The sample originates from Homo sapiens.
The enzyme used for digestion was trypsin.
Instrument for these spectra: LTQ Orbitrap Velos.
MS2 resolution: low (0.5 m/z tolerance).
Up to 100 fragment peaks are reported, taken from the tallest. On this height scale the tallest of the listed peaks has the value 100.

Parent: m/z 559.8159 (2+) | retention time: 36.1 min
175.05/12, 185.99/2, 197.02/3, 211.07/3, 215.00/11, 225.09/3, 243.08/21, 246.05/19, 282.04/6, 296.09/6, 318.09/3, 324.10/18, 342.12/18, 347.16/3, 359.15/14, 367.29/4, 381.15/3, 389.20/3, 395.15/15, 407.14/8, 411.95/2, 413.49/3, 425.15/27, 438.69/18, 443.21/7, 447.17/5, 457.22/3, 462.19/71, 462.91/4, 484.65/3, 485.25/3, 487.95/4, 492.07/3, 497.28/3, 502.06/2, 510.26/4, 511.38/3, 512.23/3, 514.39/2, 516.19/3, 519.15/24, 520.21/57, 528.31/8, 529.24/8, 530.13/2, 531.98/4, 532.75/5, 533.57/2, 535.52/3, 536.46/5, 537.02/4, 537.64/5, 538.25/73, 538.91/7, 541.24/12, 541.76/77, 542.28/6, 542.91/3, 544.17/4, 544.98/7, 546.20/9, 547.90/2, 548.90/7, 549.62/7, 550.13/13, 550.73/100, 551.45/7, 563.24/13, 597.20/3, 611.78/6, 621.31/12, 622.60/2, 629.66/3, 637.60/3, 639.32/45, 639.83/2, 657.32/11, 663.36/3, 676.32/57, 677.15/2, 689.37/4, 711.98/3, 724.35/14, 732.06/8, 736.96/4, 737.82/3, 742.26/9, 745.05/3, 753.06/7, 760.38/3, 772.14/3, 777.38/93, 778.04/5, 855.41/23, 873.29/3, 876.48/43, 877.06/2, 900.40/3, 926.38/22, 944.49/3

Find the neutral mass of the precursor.
M = (m/z − 1.00728) × 2 = 1117.617 Da.

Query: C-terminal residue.
Arginine, R.

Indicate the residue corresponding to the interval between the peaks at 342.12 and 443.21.
The peaks are 101.09 apart, matching threonine (T) with residue mass 101.05.

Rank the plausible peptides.
ELVTLTCLAR
Estimated probability: 0.99

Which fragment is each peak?
* 175.05 = y1
* 246.05 = y2
* 359.15 = y3
* 462.19 = y4
* 563.24 = y5
* 676.32 = y6
* 777.38 = y7
* 876.48 = y8
* 438.69 = y8++
* 243.08 = b2
* 342.12 = b3
* 443.21 = b4
* 657.32 = b6
* 944.49 = b9
* 546.20 = y5-NH3
* 225.09 = b2-H2O
* 324.10 = b3-H2O
* 425.15 = b4-H2O
* 538.25 = b5-H2O
* 639.32 = b6-H2O
* 742.26 = b7-H2O
* 855.41 = b8-H2O
* 926.38 = b9-H2O
* 215.00 = a2
* 550.73 = p-H2O++
* 677.15 = y6 13C

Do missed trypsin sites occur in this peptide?
None were missed.

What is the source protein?
Immunoglobulin alpha-2 heavy chain (P0DOX2), residues 346 to 355; the same sequence is also encoded elsewhere (other genes: 2).

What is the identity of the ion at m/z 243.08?
That's b2 at m/z 243.08, in other words the first 2 residues (EL), charge 1+.